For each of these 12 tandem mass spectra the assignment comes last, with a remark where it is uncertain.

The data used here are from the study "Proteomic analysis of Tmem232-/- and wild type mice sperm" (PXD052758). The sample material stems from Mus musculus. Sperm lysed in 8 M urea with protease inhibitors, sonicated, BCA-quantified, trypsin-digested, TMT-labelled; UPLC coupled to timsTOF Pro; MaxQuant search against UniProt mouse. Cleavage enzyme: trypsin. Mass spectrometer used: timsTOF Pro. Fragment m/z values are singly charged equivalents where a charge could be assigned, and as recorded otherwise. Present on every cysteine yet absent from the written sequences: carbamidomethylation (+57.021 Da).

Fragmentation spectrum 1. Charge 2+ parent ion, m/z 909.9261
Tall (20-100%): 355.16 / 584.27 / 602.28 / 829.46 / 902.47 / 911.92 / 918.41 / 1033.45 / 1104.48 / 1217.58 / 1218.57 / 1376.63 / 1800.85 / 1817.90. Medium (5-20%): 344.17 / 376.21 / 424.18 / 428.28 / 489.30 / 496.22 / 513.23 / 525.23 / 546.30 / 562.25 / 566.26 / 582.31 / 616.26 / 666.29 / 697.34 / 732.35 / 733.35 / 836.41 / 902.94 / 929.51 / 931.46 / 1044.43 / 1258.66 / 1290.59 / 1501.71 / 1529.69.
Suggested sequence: AEATASALADADADLEER
Certainty: 90%
Bonds covered: 6 of 17
Order not shown by the fragments: A1-A7, A11-D12, A13-D14, L15-R18
Fragment ions:
m/z 546.30: y(4)
m/z 732.35: y(6) +AD
m/z 918.41: y(8) +AD
m/z 1033.45: y(9) +D
m/z 1104.48: y(10) +A
m/z 1217.58: y(11) +L
m/z 602.28: b(7)
m/z 1529.69: y(15)-H2O
m/z 355.16: b(4)-H2O
m/z 513.23: b(6)-H2O
m/z 584.27: b(7)-H2O
m/z 697.34: b(8)-H2O

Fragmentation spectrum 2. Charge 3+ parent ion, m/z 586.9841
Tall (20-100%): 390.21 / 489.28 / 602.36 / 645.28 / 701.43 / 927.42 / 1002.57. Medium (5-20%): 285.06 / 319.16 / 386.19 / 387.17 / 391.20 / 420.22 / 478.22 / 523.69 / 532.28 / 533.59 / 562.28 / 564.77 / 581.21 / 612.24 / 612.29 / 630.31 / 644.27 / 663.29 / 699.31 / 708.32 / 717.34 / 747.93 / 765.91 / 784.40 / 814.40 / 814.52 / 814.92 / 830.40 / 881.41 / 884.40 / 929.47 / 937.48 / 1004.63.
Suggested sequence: LDPTGCLTSLVLVASGR
Certainty: 90%
Bonds covered: 7 of 16
Order not shown by the fragments: L1-D2, P3-C6, L7-S9, A14-R17
Fragment ions:
m/z 390.21: y(4)
m/z 489.28: y(5) +V
m/z 602.36: y(6) +L
m/z 701.43: y(7) +V
m/z 814.52: y(8) +L
m/z 765.91: y(15)²⁺
m/z 644.27: b(6)
m/z 814.92: y(16)-NH3²⁺
m/z 927.42: b(9)-H2O

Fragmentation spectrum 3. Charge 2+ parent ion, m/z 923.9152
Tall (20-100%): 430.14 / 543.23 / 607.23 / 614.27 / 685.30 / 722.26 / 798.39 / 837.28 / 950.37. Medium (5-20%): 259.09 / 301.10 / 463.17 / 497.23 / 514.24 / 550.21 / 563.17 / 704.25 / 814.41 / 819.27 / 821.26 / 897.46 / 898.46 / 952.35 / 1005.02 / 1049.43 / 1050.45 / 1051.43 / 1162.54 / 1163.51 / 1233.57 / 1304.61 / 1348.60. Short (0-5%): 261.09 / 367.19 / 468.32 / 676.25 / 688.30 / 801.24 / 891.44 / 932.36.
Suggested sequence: NDAKNAVEEYVYEM(ox)R
Certainty: 60%
Fragment ions:
m/z 614.27: y(4)
m/z 1304.61: y(10)
m/z 1233.57: b(11)

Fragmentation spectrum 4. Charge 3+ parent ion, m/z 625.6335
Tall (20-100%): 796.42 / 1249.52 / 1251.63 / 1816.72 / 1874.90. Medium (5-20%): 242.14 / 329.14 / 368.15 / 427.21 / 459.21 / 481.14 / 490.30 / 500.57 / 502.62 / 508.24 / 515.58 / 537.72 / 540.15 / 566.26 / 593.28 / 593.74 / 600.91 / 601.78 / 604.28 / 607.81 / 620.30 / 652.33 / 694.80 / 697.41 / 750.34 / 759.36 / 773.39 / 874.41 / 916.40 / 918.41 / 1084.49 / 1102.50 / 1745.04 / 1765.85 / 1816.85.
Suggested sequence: RHCSLFDVSHM(ox)LQTK
Certainty: 90%
Bonds covered: 4 of 14
Order not shown by the fragments: R1-D7, H10-L12, Q13-K15
Fragment ions:
m/z 773.39: y(6)
m/z 916.40: b(7)
m/z 508.24: b(8)²⁺ +V
m/z 1102.50: b(9) +S
m/z 750.34: b(12)²⁺ +HM(ox)L
m/z 796.42: y(7)-CH4SO
m/z 1084.49: b(9)-H2O
m/z 1874.90: p

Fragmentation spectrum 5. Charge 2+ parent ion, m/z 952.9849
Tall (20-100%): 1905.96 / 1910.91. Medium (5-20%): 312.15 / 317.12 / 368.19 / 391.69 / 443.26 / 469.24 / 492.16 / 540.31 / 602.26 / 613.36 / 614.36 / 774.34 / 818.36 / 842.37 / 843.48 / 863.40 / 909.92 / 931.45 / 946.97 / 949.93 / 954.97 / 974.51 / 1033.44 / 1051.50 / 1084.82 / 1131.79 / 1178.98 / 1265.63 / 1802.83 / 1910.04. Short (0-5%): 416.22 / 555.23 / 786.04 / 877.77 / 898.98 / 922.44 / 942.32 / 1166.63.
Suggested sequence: SKAECEILMMVGLPAAGK
Certainty: 90%
Bonds covered: 6 of 17
Order not shown by the fragments: S1-E4, C5-I7, M10-V11, G12-L13, P14-K18
Fragment ions:
m/z 443.26: y(5)
m/z 613.36: y(7) +GL
m/z 843.48: y(9) +MV
m/z 974.51: y(10) +M
m/z 416.22: b(4)
m/z 818.36: b(7) +CEI
m/z 931.45: b(8) +L

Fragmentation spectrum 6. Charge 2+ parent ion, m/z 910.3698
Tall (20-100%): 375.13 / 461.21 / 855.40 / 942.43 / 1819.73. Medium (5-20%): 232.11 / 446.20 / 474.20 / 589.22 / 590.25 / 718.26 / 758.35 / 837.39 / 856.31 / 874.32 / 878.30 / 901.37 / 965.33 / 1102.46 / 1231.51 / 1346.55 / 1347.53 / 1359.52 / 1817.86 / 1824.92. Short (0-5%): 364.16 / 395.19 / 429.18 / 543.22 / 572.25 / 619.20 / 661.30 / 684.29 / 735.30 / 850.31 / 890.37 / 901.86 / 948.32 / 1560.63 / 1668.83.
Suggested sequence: CVDVDECSPPAEPCGK
Certainty: 99%
Bonds covered: 12 of 15
Order not shown by the fragments: C1-V2, C14-K16
Fragment ions:
m/z 364.16: y(3) +CGK
m/z 461.21: y(4) +P
m/z 590.25: y(5) +E
m/z 661.30: y(6) +A
m/z 758.35: y(7) +P
m/z 855.40: y(8) +P
m/z 942.43: y(9) +S
m/z 1102.46: y(10) +C
m/z 1231.51: y(11) +E
m/z 1346.55: y(12) +D
m/z 1560.63: y(14) +DV
m/z 375.13: b(3) +CVD
m/z 474.20: b(4) +V
m/z 589.22: b(5) +D
m/z 718.26: b(6) +E
m/z 878.30: b(7) +C
m/z 965.33: b(8) +S
m/z 1359.52: b(12)
m/z 572.25: y(5)-H2O
m/z 837.39: y(8)-H2O
m/z 543.22: y(10)-NH3²⁺
m/z 232.11: a(2)
m/z 446.20: a(4)
m/z 850.31: a(7)
m/z 901.37: p-H2O²⁺
m/z 901.86: p-NH3²⁺
m/z 1819.73: p
m/z 395.19: int(PPAE)

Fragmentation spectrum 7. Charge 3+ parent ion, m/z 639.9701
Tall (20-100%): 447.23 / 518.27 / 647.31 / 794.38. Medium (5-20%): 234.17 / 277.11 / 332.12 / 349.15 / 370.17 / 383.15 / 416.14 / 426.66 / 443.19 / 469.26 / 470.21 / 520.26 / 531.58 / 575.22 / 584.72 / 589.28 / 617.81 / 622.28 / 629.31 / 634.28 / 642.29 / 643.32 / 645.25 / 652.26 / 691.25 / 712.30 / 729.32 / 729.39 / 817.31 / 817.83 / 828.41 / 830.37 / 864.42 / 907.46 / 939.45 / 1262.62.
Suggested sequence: EMVTQASTYLFEASQGR
Certainty: 90%
Bonds covered: 5 of 16
Order not shown by the fragments: E1-Y9, S14-R17
Fragment ions:
m/z 447.23: y(4)
m/z 518.27: y(5) +A
m/z 647.31: y(6) +E
m/z 794.38: y(7) +F
m/z 907.46: y(8) +L
m/z 443.19: b(4)-H2O
m/z 642.29: b(6)-H2O
m/z 729.32: b(7)-H2O
m/z 830.37: b(8)-H2O

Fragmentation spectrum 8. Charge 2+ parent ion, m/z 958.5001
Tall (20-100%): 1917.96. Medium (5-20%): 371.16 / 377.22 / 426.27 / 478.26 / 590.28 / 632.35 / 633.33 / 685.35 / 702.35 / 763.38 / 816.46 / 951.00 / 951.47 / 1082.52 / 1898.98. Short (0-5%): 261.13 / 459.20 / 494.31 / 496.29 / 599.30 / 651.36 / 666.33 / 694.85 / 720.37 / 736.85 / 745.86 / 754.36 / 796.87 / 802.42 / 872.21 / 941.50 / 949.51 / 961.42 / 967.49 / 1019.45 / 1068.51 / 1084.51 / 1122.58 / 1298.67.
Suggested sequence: QAILSHFSTDPVAASIMK
Certainty: 90%
Bonds covered: 7 of 17
Order not shown by the fragments: Q1-I3, H6-D10, V12-A14, I16-K18
Fragment ions:
m/z 478.26: y(4)
m/z 816.46: y(8)
m/z 702.35: y(13)²⁺
m/z 745.86: y(14)²⁺ +S
m/z 802.42: y(15)²⁺ +L
m/z 426.27: b(4)
m/z 599.30: b(11)²⁺
m/z 763.38: b(15)²⁺
m/z 736.85: y(14)-H2O²⁺
m/z 632.35: b(6)-H2O
m/z 633.33: b(6)-NH3
m/z 967.49: b(9)-H2O
m/z 1082.52: b(10)-H2O
m/z 949.51: p-H2O²⁺
m/z 459.20: int(SHFS)

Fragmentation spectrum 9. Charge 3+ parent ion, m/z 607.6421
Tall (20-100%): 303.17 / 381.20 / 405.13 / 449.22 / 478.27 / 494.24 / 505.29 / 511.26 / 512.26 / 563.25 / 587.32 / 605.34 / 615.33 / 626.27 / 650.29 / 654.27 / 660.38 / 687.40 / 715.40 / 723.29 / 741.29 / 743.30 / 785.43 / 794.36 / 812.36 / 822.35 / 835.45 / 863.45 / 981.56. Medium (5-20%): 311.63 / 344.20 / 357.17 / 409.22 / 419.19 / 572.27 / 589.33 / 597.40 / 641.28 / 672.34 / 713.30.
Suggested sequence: HLEGGCSVPVAVHTVMK
Certainty: 90%
Bonds covered: 7 of 16
Order not shown by the fragments: H1-G5, P9-V10, A11-V12, T14-K17
Fragment ions:
m/z 478.27: y(4)
m/z 615.33: y(5) +H
m/z 785.43: y(7) +AV
m/z 981.56: y(9) +PV
m/z 494.24: b(5)
m/z 654.27: b(6) +C
m/z 741.29: b(7) +S
m/z 723.29: b(7)-H2O
m/z 822.35: b(8)-H2O
m/z 626.27: a(6)
m/z 409.22: int(AVHT)
m/z 605.34: int(PVAVHT)

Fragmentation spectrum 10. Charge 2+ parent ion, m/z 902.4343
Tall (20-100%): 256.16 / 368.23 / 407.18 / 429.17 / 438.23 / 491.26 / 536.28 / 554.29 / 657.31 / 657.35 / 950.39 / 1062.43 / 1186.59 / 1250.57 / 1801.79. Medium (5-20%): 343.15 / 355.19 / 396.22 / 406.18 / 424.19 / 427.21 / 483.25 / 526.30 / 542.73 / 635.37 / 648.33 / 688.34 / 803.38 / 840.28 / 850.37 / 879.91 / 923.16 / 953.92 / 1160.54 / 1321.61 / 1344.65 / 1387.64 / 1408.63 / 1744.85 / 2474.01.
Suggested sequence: GPQISAPSM(ox)DFNLEGPK
Certainty: 90%
Bonds covered: 4 of 16
Order not shown by the fragments: G1-I4, P7-F11, N12-K17
Fragment ions:
m/z 657.35: y(6)
m/z 1250.57: y(11)
m/z 1321.61: y(12) +A
m/z 1408.63: y(13) +S
m/z 396.22: b(4)
m/z 554.29: b(6) +SA
m/z 536.28: b(6)-H2O
m/z 368.23: a(4)
m/z 526.30: a(6)

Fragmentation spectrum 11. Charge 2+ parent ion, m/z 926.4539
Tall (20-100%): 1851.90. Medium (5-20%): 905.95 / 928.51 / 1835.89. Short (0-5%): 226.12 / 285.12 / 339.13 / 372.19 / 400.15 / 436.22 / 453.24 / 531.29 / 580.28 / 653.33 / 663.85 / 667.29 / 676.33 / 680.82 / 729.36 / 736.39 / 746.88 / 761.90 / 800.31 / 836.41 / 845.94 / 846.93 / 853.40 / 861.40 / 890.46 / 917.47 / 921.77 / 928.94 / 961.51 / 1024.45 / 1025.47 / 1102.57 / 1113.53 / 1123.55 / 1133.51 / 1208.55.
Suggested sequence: RFFQVACDVPELQDK
Certainty: 60%
Fragment ions:
m/z 729.36: y(6)
m/z 1024.45: b(8)
m/z 1123.55: b(9) +V
m/z 853.40: b(14)²⁺
m/z 372.19: y(3)-H2O
m/z 1851.90: p

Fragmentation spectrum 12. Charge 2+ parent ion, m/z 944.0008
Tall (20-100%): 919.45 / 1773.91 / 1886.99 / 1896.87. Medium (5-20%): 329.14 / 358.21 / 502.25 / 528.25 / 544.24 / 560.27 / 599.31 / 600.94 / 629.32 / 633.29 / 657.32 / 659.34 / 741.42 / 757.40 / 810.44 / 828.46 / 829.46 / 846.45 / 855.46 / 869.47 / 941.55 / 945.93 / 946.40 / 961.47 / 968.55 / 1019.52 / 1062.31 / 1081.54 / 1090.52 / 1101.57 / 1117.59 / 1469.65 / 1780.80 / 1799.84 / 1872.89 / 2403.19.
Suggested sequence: LPPGEYIVVPSTFEPNK
Certainty: 90%
Bonds covered: 6 of 16
Order not shown by the fragments: P2-Y6, P10-E14, P15-K17
Fragment ions:
m/z 358.21: y(3) +PNK
m/z 919.45: y(8)
m/z 1117.59: y(10) +VV
m/z 1773.91: y(16)
m/z 657.32: b(6)
m/z 869.47: b(8) +IV
m/z 968.55: b(9) +V
m/z 1886.99: p
m/z 544.24: int(PPGEY)
m/z 560.27: int(PGEYI)
m/z 659.34: int(PGEYIV)